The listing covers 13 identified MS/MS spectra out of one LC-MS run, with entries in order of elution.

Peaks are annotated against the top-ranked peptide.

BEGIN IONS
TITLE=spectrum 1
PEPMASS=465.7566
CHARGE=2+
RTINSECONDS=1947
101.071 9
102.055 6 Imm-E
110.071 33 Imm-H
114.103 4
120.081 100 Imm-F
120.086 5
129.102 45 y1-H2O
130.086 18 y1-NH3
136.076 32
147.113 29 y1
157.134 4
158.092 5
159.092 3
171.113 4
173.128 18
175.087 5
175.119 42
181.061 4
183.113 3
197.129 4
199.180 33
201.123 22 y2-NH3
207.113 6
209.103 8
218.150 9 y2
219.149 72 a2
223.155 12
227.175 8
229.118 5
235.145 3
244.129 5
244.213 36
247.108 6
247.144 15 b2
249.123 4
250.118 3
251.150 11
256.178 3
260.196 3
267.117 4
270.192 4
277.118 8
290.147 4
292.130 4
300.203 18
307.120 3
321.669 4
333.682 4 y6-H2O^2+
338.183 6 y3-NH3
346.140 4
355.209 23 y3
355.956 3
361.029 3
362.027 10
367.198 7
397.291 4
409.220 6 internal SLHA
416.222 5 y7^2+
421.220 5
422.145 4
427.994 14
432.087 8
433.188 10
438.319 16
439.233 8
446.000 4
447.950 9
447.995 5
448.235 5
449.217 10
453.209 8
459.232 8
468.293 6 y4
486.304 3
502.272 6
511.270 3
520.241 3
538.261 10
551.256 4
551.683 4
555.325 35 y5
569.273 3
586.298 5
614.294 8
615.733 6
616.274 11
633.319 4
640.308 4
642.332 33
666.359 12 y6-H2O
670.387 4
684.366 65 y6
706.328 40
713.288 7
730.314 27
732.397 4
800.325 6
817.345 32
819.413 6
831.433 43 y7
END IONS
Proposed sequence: VFESLHAK
Probability: 99%
Molecular formula: C43H67N11O12 | Precursor mass error: +1.7 ppm | Backbone bonds with an ion: 7 of 7 | Measured neutral mass: 929.499 Da | Residues the ladder does not order: none
Probably mixed in: LSNYYDR [z=2] - y1 175.119 | y2 290.147 | y3 453.209 | y4 616.274 | y5 730.314 | y6 817.345

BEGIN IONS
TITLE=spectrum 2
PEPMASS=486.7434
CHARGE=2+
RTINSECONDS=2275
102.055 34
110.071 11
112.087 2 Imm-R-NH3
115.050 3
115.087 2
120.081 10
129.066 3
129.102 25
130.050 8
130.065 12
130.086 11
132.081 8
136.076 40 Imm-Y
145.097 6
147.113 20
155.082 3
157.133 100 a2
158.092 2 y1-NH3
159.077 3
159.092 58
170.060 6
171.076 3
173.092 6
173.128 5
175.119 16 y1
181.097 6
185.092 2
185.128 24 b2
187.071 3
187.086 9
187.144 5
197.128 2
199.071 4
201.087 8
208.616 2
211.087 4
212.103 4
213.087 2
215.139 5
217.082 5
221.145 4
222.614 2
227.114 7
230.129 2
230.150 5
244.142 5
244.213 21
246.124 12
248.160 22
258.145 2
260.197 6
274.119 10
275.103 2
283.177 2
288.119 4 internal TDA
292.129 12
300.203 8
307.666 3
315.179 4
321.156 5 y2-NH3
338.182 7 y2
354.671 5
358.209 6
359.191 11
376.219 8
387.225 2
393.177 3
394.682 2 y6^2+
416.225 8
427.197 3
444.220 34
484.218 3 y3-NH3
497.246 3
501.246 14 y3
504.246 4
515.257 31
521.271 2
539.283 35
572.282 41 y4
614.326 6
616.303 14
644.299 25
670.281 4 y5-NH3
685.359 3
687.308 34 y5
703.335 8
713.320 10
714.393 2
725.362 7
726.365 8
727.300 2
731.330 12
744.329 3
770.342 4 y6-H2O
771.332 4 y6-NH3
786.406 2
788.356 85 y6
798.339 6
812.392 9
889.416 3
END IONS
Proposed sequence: AITDAYYR
Probability: 99%
Molecular formula: C44H65N11O14 | Precursor mass error: +1.0 ppm | Backbone bonds with an ion: 6 of 7 | Measured neutral mass: 971.472 Da | Residues the ladder does not order: A1-I2

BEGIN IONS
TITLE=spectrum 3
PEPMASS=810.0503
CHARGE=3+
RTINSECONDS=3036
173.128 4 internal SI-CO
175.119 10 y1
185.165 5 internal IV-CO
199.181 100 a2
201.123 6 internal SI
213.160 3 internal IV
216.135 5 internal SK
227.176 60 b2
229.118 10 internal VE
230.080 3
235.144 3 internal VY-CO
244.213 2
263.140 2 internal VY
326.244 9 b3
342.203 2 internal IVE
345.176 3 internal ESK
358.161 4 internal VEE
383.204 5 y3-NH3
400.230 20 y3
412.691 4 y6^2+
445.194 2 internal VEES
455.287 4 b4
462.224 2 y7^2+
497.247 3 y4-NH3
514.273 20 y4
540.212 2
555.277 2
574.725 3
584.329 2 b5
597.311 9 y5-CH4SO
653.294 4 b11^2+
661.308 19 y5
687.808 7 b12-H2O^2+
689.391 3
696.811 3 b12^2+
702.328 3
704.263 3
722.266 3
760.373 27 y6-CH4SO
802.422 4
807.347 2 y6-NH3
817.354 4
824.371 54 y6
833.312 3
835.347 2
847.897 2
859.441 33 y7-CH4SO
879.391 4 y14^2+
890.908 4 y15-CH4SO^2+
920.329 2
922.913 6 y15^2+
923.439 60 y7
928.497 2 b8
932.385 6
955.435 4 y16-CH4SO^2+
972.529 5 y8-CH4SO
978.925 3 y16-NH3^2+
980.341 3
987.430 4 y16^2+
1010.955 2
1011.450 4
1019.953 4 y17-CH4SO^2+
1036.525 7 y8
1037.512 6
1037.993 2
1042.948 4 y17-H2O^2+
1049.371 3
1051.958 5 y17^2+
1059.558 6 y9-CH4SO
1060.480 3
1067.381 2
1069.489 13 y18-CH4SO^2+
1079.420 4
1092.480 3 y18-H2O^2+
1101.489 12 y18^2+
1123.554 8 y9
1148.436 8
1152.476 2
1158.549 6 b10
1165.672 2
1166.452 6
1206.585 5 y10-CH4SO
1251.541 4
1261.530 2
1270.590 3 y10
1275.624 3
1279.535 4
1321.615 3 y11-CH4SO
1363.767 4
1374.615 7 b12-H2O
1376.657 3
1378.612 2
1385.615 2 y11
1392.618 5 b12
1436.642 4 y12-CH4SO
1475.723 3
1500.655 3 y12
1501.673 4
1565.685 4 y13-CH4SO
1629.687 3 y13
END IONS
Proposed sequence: LIVEESKEDDM(+15.99)SIVYM(+15.99)NPQR
Probability: 99%
Molecular formula: C102H166N26O38S2 | Precursor mass error: -0.3 ppm | Backbone bonds with an ion: 17 of 19 | Measured neutral mass: 2427.129 Da | Residues the ladder does not order: P18-Q19

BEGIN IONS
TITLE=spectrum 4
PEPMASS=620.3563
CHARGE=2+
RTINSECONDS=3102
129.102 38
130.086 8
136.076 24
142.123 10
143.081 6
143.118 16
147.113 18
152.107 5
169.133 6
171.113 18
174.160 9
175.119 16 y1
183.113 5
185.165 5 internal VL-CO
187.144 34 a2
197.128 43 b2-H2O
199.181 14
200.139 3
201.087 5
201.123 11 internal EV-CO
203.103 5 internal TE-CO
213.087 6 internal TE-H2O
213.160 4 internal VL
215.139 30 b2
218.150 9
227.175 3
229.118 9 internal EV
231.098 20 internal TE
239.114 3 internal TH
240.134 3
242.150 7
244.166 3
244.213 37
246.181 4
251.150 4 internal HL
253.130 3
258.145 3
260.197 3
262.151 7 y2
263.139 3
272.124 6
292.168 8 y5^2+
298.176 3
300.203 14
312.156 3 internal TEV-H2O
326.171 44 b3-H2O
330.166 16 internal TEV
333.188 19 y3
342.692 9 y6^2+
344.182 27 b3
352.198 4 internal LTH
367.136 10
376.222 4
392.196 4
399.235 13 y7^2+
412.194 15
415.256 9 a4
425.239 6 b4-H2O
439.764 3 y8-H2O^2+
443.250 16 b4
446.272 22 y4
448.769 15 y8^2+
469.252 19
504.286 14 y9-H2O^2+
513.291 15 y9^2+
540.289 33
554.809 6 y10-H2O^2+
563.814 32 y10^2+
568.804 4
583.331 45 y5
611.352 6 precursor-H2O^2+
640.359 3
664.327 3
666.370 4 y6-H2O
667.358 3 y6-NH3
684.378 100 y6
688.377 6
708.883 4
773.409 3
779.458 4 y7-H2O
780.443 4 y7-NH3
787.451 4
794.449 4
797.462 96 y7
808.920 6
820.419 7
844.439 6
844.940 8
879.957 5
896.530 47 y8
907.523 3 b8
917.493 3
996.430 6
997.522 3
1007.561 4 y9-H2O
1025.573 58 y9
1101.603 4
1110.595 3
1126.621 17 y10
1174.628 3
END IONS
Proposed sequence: LTEVLTHLASR
Probability: 99%
Molecular formula: C54H94N16O17 | Precursor mass error: -0.2 ppm | Backbone bonds with an ion: 10 of 10 | Measured neutral mass: 1238.698 Da | Residues the ladder does not order: none

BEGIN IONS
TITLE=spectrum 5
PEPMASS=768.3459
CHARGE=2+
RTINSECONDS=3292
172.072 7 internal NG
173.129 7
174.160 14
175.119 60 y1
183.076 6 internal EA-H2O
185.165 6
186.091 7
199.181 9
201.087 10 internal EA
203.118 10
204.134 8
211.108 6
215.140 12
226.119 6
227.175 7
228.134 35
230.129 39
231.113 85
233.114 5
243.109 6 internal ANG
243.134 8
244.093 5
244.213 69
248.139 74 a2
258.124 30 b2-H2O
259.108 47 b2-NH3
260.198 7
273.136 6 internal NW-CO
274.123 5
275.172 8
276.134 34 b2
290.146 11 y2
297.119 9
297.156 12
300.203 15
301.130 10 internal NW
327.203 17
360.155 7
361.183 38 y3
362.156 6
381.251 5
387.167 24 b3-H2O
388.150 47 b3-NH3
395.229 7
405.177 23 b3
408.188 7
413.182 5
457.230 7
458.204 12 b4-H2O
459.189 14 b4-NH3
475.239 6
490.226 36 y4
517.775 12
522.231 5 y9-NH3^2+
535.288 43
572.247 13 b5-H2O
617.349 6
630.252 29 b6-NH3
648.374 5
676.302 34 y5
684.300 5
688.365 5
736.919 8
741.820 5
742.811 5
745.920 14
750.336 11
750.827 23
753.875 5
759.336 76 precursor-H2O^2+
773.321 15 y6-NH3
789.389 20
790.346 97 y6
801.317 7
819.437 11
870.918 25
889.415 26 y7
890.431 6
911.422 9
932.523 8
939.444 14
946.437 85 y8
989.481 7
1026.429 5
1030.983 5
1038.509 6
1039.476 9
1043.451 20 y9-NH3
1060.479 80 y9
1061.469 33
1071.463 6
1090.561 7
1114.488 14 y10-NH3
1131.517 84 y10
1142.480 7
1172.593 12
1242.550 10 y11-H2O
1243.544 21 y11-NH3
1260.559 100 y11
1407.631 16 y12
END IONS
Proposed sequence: QFEANGVNWEADR
Probability: 99%
Molecular formula: C66H94N20O23 | Precursor mass error: -1.8 ppm | Backbone bonds with an ion: 12 of 12 | Measured neutral mass: 1534.677 Da | Residues the ladder does not order: none

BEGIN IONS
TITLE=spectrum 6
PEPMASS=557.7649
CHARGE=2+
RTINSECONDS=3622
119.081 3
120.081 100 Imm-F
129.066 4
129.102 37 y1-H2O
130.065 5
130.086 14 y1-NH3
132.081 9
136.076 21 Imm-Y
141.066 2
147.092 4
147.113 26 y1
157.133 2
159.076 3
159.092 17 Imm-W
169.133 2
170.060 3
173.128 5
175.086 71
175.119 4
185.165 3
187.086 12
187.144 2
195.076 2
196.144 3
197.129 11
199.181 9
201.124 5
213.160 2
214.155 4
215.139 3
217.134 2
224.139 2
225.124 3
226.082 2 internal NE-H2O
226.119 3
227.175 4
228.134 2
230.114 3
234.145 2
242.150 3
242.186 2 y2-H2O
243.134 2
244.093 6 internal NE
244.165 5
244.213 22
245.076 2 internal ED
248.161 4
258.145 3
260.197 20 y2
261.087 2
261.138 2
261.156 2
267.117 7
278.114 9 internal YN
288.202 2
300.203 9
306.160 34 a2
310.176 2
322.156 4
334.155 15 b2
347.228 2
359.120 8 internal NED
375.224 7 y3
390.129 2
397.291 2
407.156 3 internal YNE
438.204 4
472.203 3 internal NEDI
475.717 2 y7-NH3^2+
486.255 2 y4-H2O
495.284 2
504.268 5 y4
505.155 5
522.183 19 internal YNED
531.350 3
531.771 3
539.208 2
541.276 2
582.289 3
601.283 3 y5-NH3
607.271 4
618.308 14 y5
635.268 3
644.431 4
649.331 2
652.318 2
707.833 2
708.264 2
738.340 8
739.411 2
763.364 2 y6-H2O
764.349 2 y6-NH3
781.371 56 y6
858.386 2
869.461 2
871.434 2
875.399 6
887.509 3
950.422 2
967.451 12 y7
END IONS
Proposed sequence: FWYNEDIK
Probability: 99%
Molecular formula: C54H71N11O15 | Precursor mass error: +1.9 ppm | Backbone bonds with an ion: 7 of 7 | Measured neutral mass: 1113.515 Da | Residues the ladder does not order: none

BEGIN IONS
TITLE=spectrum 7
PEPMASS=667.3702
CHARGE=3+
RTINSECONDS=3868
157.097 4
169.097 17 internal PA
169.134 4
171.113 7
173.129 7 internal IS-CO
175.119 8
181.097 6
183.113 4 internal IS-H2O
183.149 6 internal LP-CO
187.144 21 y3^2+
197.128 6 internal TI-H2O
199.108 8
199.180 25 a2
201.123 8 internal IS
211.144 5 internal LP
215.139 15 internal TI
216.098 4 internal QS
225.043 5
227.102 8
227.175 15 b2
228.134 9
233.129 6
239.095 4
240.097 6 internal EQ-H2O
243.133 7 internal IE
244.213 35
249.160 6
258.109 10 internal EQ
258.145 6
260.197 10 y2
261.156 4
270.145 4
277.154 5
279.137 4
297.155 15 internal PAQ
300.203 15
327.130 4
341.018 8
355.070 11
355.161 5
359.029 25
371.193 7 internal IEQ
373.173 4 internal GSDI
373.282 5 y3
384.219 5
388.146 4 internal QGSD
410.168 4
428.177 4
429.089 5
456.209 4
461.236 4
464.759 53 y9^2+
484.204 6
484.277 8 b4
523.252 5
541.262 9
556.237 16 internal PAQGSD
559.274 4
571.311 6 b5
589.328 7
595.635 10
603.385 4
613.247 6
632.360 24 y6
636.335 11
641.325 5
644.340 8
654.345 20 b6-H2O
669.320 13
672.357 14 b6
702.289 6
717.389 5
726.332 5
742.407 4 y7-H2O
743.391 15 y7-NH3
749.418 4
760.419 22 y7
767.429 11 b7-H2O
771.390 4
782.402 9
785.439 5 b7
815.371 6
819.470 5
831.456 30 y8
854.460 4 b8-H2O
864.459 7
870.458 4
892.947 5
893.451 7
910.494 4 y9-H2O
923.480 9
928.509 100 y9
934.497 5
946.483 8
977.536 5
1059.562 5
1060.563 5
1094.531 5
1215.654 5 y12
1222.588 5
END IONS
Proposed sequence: IIEQSTISSLPAQGSDIIK
Probability: 99%
Molecular formula: C87H150N22O31 | Precursor mass error: +2.5 ppm | Backbone bonds with an ion: 11 of 18 | Measured neutral mass: 1999.089 Da | Residues the ladder does not order: E3-Q4, S8-L10, G14-D16, I18-K19

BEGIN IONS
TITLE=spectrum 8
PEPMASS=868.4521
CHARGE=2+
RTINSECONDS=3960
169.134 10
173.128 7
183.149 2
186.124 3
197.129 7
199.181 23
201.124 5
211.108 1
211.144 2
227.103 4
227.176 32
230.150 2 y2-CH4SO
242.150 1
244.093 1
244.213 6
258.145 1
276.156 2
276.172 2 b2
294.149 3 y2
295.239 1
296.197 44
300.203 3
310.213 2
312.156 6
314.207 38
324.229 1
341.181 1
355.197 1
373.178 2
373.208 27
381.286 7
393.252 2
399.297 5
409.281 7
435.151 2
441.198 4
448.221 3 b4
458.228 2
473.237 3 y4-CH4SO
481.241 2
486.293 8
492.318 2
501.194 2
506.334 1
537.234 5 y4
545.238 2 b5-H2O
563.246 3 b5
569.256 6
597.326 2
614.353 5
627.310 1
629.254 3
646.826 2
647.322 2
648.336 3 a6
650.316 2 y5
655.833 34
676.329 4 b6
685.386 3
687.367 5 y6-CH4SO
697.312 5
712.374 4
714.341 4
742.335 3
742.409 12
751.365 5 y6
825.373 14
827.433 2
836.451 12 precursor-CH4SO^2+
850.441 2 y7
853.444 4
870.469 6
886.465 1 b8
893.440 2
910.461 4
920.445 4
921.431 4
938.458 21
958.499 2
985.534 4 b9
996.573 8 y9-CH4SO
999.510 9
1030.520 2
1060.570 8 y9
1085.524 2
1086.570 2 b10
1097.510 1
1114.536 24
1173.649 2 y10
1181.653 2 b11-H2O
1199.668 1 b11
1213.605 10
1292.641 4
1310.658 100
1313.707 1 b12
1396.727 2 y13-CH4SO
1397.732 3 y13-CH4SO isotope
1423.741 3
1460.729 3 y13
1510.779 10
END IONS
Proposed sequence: KFGDDLPLVTINEM(+15.99)K
Probability: 90%
Molecular formula: C77H126N18O25S | Precursor mass error: +2.0 ppm | Backbone bonds with an ion: 10 of 14 | Measured neutral mass: 1734.890 Da | Residues the ladder does not order: K1-F2, G3-D4, P7-L8, M14-K15
Probably mixed in: LLSLPVDEQGAQLPEK [z=2] - b2 227.176 | y2 276.156 | b3 314.207 | y3 373.208 | y4 486.293 | y5 614.353 | y6 685.386 | y7 742.409 | y8 870.469 | y9 999.510 | y10 1114.536 | y11 1213.605 | y12 1310.658 | y13 1423.741 | y14 1510.779

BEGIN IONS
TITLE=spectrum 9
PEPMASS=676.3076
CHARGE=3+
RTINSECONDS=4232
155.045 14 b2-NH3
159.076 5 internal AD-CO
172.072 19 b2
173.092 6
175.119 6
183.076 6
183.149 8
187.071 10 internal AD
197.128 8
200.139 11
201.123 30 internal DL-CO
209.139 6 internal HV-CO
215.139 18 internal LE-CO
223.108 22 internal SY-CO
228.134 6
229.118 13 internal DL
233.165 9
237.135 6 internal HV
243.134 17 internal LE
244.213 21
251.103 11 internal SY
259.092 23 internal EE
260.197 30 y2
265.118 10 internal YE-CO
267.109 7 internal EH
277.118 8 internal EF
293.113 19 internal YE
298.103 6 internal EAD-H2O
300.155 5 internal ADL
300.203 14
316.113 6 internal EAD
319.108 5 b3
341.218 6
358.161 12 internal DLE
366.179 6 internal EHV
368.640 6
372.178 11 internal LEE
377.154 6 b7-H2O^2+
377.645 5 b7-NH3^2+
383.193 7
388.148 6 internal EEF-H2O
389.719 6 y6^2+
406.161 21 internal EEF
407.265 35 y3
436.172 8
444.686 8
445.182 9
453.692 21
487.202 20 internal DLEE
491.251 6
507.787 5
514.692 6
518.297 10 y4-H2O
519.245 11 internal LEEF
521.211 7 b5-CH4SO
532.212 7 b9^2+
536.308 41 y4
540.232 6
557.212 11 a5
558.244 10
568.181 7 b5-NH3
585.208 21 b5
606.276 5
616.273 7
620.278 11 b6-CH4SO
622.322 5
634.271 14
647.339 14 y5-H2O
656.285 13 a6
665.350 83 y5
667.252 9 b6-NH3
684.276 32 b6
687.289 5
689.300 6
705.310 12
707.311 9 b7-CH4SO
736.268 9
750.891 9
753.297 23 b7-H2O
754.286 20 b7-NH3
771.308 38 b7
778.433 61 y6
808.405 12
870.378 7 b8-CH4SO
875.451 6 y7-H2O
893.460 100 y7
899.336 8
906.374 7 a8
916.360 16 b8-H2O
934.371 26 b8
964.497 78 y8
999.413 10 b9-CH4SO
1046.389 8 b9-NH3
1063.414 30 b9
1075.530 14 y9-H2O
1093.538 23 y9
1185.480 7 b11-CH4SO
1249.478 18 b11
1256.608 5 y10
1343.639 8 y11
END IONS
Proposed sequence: GNM(+15.99)EHVSYEADLEEFIK
Probability: 99%
Molecular formula: C88H131N21O32S | Precursor mass error: +1.0 ppm | Backbone bonds with an ion: 13 of 16 | Measured neutral mass: 2025.901 Da | Residues the ladder does not order: G1-N2, E4-H5, I16-K17

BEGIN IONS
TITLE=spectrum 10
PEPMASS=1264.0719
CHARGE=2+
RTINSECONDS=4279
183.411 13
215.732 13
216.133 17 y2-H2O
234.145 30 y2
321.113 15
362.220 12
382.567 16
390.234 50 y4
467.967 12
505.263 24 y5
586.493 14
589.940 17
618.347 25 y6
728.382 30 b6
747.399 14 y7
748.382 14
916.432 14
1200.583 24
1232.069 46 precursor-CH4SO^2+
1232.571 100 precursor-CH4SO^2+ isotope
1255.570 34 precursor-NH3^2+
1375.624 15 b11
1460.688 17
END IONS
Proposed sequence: KLEEEVM(+15.99)ELEEEM(+15.99)EELDGVSK
Probability: 90%
Molecular formula: C104H171N23O45S2 | Precursor mass error: +2.0 ppm | Backbone bonds with an ion: 7 of 20 | Measured neutral mass: 2526.129 Da | Residues the ladder does not order: K1-V6, M7-E11, E12-E14, G18-V19, S20-K21

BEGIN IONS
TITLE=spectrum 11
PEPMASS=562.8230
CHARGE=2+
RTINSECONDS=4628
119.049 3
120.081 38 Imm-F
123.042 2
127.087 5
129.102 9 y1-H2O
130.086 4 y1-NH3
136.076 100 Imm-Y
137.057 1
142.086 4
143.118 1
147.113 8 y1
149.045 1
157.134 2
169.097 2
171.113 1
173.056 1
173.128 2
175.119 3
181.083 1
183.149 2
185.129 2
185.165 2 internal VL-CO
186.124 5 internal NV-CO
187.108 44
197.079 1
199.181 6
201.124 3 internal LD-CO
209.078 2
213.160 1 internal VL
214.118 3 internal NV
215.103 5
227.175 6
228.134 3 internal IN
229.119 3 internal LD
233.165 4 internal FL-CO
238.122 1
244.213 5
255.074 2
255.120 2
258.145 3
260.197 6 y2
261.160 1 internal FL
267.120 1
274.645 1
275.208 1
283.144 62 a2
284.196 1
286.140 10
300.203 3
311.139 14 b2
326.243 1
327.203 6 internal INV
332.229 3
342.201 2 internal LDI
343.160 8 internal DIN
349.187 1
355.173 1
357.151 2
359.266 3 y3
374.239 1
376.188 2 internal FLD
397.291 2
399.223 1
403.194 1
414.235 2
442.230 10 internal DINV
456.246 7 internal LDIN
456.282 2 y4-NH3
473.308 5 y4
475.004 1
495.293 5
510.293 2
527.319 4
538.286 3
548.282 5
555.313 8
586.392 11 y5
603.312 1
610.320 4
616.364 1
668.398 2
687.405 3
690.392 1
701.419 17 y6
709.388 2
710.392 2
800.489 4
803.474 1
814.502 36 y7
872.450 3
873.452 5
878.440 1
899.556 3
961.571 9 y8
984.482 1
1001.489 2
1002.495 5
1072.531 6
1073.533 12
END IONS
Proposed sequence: YFLDINVLK
Probability: 99%
Molecular formula: C55H85N11O14 | Precursor mass error: +3.3 ppm | Backbone bonds with an ion: 8 of 8 | Measured neutral mass: 1123.631 Da | Residues the ladder does not order: none

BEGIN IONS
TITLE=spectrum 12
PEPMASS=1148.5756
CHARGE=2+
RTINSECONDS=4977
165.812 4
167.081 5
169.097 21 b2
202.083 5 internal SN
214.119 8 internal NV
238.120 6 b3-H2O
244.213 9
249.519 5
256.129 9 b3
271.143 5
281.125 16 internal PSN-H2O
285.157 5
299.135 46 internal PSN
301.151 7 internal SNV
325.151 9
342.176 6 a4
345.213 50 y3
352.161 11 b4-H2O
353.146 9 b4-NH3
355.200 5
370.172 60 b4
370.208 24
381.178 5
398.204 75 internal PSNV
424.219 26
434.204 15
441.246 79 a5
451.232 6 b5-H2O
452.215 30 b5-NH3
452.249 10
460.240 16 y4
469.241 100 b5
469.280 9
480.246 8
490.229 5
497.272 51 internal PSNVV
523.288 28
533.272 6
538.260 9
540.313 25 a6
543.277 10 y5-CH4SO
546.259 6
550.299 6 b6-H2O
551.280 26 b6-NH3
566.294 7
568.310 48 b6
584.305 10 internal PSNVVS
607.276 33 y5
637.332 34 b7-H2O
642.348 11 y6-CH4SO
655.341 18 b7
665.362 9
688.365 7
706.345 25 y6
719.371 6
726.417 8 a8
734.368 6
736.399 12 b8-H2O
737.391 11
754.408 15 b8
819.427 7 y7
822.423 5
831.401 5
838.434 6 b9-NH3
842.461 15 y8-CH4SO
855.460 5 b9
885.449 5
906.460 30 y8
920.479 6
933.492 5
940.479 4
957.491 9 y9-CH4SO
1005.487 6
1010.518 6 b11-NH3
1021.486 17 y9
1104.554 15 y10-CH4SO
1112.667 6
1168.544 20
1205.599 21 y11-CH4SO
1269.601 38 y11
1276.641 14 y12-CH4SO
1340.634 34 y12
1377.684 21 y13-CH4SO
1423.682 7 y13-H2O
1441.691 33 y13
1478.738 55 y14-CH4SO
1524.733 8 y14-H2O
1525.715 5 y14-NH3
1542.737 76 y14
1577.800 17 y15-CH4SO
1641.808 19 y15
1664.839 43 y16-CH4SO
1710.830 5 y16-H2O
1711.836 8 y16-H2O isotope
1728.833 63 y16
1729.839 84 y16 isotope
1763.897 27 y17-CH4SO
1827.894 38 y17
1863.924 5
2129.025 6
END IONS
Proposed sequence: APSNVVSVTTATFDSIVM(+15.99)DPTK
Probability: 99%
Molecular formula: C99H162N24O36S | Precursor mass error: +2.7 ppm | Backbone bonds with an ion: 17 of 21 | Measured neutral mass: 2295.137 Da | Residues the ladder does not order: A1-P2, T12-F13, P20-K22

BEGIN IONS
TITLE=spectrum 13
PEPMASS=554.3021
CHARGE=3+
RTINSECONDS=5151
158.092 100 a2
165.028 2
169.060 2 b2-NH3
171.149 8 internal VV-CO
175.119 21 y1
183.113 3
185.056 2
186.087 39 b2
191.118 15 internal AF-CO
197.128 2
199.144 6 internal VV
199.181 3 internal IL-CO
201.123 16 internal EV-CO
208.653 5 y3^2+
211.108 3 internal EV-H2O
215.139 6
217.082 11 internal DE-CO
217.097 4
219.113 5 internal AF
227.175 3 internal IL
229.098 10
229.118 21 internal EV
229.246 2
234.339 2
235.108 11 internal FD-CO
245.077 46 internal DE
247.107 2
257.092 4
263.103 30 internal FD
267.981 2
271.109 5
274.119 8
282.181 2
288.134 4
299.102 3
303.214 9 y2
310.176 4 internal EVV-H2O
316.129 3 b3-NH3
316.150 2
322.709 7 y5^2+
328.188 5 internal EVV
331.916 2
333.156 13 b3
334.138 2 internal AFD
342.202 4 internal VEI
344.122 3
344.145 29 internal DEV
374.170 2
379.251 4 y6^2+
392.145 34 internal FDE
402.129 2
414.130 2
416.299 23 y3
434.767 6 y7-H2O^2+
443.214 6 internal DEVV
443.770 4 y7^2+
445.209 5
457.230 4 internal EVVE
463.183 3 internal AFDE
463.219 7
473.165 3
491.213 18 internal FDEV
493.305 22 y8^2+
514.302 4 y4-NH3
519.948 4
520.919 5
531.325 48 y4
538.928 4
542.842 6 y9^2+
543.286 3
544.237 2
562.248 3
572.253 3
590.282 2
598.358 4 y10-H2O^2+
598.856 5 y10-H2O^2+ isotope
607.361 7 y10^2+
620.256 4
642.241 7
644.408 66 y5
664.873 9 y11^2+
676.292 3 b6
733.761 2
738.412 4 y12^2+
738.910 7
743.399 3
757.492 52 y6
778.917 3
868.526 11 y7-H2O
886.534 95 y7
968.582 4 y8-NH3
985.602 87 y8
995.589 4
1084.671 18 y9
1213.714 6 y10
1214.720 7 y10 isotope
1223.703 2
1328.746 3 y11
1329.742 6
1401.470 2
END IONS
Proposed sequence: NAFDEVVEILDIKR
Probability: 99%
Molecular formula: C74H121N19O24 | Precursor mass error: +0.8 ppm | Backbone bonds with an ion: 12 of 13 | Measured neutral mass: 1659.884 Da | Residues the ladder does not order: N1-A2

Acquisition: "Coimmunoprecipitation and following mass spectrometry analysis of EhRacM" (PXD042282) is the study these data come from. The origin of the sample is Entamoeba histolytica HM-1:IMSS. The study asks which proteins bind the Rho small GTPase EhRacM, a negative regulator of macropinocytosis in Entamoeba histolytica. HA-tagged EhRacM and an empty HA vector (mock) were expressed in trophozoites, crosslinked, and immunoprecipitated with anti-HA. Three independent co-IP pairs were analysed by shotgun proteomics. Enzymatic digestion was performed using trypsin. Data acquired on Orbitrap Fusion Lumos.